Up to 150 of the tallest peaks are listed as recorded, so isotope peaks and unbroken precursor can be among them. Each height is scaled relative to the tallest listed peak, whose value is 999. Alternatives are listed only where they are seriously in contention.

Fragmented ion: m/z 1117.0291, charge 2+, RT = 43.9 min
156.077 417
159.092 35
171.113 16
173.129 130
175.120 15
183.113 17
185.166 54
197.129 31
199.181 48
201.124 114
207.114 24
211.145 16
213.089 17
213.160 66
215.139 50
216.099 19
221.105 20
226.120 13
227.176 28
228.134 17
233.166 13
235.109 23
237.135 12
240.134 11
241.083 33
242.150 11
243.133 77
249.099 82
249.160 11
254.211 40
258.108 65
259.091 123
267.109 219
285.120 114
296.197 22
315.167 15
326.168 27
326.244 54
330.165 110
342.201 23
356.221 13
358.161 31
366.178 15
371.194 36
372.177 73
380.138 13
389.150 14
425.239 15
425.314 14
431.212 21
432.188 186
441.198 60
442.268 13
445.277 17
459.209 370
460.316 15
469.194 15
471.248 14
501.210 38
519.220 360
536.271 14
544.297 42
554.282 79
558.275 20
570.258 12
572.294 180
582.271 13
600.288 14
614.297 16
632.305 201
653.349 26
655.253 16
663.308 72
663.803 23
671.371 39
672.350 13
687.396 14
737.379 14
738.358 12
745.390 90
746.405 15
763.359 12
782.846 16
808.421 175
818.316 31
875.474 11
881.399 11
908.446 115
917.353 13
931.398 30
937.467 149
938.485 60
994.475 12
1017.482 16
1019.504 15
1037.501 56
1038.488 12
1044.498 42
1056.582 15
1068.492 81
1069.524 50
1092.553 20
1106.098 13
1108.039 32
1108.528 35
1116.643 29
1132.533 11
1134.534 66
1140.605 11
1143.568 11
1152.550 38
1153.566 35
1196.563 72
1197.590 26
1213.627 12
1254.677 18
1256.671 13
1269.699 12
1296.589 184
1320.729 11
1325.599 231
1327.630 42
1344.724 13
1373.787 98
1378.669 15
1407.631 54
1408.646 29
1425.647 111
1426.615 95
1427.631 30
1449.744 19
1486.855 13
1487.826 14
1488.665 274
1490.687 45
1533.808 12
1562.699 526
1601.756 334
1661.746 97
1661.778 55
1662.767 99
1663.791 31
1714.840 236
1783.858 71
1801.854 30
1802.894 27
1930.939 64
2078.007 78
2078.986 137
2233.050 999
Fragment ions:
y1+: 156.077
y2+: 285.120
y3+: 432.188
y4+: 519.220
y5+: 632.305
y6+: 745.390
y7+: 908.446
y8+: 1037.501
y10+: 1296.589
y11+: 1425.647
y12+: 1562.699
y13+: 1661.778
b2+: 201.124
b3+: 330.165
b4+: 459.209
b5+: 572.294
b6+: 671.371
b7+: 808.421
b8+: 937.467
b9+: 1068.492
b10+: 1196.563
b11+: 1325.599
b11++: 663.308
b12+: 1488.665
b13+: 1601.756
b14+: 1714.840
b15+: 1801.854
b17+: 2078.007
y2-H2O+: 267.109
y4-H2O+: 501.210
y5-H2O+: 614.297
y11-H2O+: 1407.631
b2-H2O+: 183.113
b4-H2O+: 441.198
b5-H2O+: 554.282
b6-H2O+: 653.349
b15-H2O+: 1783.858
b16-H2O+: 1930.939
a2+: 173.129
a4+: 431.212
a5+: 544.297
precursor+: 2233.050
IV-CO internal: 185.166
IL-CO internal: 199.181
SF-CO internal: 207.114
IV internal: 213.160
IE-CO internal: 215.139
IL internal: 227.176
SF internal: 235.109
VH internal: 237.135
EE-H2O internal: 241.083
IE internal: 243.133
QE internal: 258.108
EE internal: 259.091
EIV internal: 342.201
VHE internal: 366.178
IEE internal: 372.177
EMQ internal: 389.150
EEIV internal: 471.248
y11-H2O+ iso1: 1408.646
Assignment: SIEEIVHEMQEYILSFEH (0.99)
Mods: none
Molecular formula: C100H149N23O33S
Monoisotopic mass: 2232.0409 Da
Mass error: +1.2 ppm
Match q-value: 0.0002
From protein: Adenylate kinase (adk, A0ABD7CC58)
Position in protein: 174-191
Residues whose order the peaks leave open: S1-I2

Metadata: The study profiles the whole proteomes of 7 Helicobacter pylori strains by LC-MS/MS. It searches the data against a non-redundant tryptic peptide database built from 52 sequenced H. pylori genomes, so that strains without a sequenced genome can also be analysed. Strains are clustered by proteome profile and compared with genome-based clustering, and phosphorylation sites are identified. Sample conditions: organism: Helicobacter pylori. The digest was prepared with trypsin.